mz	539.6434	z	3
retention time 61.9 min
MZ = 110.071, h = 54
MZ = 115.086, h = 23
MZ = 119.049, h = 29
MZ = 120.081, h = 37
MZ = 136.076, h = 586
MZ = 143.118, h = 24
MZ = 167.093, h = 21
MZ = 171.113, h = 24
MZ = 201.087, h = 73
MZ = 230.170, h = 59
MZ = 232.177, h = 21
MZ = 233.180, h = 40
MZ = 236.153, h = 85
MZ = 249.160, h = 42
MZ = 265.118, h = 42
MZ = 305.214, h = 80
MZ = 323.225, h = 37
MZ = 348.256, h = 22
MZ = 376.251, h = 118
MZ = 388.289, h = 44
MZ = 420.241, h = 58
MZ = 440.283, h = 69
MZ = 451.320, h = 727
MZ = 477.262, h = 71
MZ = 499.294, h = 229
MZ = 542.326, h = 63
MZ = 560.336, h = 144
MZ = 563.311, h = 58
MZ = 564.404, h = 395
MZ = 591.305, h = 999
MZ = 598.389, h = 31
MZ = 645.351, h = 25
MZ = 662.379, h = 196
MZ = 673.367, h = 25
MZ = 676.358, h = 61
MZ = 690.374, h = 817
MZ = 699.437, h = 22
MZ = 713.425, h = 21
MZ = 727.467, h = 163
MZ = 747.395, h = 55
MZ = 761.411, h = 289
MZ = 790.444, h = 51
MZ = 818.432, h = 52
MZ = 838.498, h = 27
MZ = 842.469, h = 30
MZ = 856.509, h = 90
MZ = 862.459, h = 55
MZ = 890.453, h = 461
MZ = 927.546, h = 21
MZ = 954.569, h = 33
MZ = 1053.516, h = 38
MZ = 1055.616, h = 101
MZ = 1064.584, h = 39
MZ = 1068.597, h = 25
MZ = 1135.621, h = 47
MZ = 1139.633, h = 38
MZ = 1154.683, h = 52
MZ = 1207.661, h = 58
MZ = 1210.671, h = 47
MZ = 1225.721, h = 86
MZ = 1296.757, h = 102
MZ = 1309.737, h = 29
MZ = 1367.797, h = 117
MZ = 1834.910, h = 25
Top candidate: [TMTpro]-DGNVAEYLK[TMTpro] (99%)
Modified residues: a TMTpro tag on the N-terminus and a TMTpro tag on K9 | Molecular formula: C60[13C]14H119N13[15N]4O22 | Explained intensity: 69% | Protein match: Transmembrane and coiled-coil domain family 3 (Tmcc3, A0ABK0LNJ4) | Protein positions: 134-142 | Protein's organism: Rattus norvegicus
Fragment annotation: 451.320 (y1) | 564.404 (y2) | 727.467 (y3) | 856.509 (y4) | 927.546 (y5) | 420.241 (b1) | 477.262 (b2) | 591.305 (b3) | 690.374 (b4) | 761.411 (b5) | 890.453 (b6) | 1053.516 (b7) | 838.498 (y4-H2O) | 563.311 (a3) | 662.379 (a4) | 862.459 (a6) | 143.118 (int. VA-CO) | 171.113 (int. VA) | 201.087 (int. AE) | 136.076 (Y immonium) | 305.214 (cleaved tag)

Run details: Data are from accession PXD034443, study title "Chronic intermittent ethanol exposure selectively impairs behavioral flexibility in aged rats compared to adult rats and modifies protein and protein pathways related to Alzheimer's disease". Species of origin: Rattus norvegicus. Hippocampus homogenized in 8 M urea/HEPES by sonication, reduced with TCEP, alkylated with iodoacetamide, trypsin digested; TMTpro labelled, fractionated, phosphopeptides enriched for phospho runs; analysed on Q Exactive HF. Conditions of this sample: material: hippocampus; time: aged (70 weeks old at start); tmt mix: ethanol gavage and water gavage rats; fraction: 23. Protein cleavage by trypsin. Mass spectrometer used: Q Exactive HF.